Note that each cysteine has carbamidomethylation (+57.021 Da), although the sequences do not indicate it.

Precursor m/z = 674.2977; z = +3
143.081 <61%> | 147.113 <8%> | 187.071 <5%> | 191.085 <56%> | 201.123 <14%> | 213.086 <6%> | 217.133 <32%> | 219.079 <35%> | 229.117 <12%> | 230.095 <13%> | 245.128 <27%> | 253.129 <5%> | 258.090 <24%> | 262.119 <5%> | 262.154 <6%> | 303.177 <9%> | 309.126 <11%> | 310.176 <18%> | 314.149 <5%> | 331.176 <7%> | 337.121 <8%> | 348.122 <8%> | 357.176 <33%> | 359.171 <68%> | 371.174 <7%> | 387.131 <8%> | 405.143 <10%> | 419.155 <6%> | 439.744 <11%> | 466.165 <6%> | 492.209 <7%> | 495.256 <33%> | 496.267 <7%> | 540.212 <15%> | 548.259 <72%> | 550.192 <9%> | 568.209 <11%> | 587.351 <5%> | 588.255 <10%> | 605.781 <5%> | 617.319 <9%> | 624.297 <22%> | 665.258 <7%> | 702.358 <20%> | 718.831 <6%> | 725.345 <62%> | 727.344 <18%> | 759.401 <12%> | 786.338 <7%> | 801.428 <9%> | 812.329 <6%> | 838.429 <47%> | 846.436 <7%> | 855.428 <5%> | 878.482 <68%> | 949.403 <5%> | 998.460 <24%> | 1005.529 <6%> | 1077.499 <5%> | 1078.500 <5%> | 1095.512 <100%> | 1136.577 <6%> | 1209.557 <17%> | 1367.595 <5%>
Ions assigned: 147.113 = y1 | 310.176 = y2 | 495.256 = y4 | 624.297 = y5 | 725.345 = y6 | 838.429 = y7 | 998.460 = y8 | 1095.512 = y9 | 548.259 = y9++ | 1209.557 = y10 | 727.344 = y12++ | 219.079 = b2 | 348.122 = b3 | 405.143 = b4 | 568.209 = b5 | 665.258 = b6 | 812.329 = b7 | 1077.499 = y9-H2O | 718.831 = y12-NH3++ | 387.131 = b4-H2O | 550.192 = b5-H2O | 191.085 = a2 | 540.212 = a5 | 187.071 = int(EG) | 217.133 = int(PF-CO) | 230.095 = int(PC-CO) | 245.128 = int(PF) | 258.090 = int(PC) | 262.119 = int(FN) | 359.171 = int(PFN) | 371.174 = int(PCL) | 1078.500 = y9-H2O 13C
Putative peptide: SMEGYPFNPCLTEGQYK
Assignment confidence: 0.99
Other possibilities: n/a
PTMs: only the fixed ones
Theoretical neutral mass: 2019.8706 Da
Precursor error: +0.3 ppm
Intensity explained: 67%
Backbone bonds with an ion: 14 of 16
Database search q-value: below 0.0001
Protein match: arginine kinase (NEZAVI_LOCUS9930, A0A9P0HFA5)
Species: Nezara viridula
Observed mass: 2019.871 Da

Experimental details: The origin of the sample is Nezara viridula. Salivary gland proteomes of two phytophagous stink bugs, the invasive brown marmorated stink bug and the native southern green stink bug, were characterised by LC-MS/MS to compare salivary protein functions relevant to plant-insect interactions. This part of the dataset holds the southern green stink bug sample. Experimental condition: material: salivary glands; sex and stage: mature female; extract: soluble protein extract, trypsin digest. Protease: trypsin. Measured on Q Exactive Plus.